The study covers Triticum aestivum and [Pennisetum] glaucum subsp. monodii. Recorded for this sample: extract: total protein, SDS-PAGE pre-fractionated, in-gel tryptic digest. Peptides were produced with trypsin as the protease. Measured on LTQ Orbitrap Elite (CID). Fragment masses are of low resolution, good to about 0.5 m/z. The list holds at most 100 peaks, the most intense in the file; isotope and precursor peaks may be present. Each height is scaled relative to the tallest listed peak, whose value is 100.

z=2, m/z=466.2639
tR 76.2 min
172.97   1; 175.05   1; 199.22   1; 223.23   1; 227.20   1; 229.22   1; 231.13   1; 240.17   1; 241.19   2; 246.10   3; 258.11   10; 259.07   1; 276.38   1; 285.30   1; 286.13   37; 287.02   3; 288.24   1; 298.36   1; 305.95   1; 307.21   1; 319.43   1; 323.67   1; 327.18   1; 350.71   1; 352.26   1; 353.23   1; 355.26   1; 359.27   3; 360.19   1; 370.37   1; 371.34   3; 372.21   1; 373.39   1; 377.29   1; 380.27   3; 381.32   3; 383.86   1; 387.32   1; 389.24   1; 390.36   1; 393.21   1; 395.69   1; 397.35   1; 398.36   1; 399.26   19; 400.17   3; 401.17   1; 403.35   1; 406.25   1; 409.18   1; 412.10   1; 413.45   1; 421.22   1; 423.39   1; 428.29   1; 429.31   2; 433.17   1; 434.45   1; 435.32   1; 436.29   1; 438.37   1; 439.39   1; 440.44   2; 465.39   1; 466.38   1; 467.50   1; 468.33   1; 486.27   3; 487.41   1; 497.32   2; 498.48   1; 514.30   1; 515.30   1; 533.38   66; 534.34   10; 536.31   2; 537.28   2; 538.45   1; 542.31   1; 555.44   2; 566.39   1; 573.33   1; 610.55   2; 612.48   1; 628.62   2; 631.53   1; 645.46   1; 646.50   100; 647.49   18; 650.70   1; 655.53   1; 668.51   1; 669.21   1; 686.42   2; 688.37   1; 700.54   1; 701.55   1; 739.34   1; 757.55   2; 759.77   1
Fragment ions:
- y2, 246.10
- a3, 258.11
- b3, 286.13
- y3, 359.27
- y7(2+), 380.27
- b4-H2O, 381.32
- b4, 399.26
- b4 iso1, 400.17
- b5, 486.27
- b5 iso1, 487.41
- y5, 533.38
- y5 iso1, 534.34
- y6, 646.50
- y6 iso1, 647.49
- b7, 686.42
Proposed sequence: DGIISSLAR
Reliability: 99%
Modifications: none | Molecular formula: C39H70N12O14 | Theoretical neutral mass: 930.5134 Da | Precursor error: -0.2 ppm | Bond coverage: 6 of 8 | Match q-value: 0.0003